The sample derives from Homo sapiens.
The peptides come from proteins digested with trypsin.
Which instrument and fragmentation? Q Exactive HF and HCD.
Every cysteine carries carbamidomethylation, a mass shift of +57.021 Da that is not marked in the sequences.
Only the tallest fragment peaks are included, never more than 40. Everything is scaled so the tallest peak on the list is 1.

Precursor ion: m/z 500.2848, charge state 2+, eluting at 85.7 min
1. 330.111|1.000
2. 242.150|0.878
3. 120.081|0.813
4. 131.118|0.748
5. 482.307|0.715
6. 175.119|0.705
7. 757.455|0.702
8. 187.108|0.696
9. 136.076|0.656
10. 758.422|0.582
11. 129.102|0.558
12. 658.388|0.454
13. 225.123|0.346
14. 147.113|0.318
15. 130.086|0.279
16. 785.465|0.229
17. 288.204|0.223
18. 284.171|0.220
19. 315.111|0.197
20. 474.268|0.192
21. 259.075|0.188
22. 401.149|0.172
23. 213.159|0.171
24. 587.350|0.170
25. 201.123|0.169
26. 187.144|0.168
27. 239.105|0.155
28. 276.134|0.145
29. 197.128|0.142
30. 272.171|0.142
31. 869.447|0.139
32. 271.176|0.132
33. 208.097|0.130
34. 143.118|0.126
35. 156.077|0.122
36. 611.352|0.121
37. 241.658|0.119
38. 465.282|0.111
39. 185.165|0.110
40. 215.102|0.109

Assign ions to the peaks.
175.119 = y1 | 288.204 = y2 | 482.307 = y4 | 241.658 = y4^2 | 611.352 = y5 | 758.422 = y6 | 242.150 = b2 | 271.176 = y2-NH3 | 465.282 = y4-NH3 | 869.447 = y7-NH3 | 225.123 = b2-NH3 | 120.081 = Imm-F

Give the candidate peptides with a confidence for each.
LQFEPPLR
Chance of being right: 99%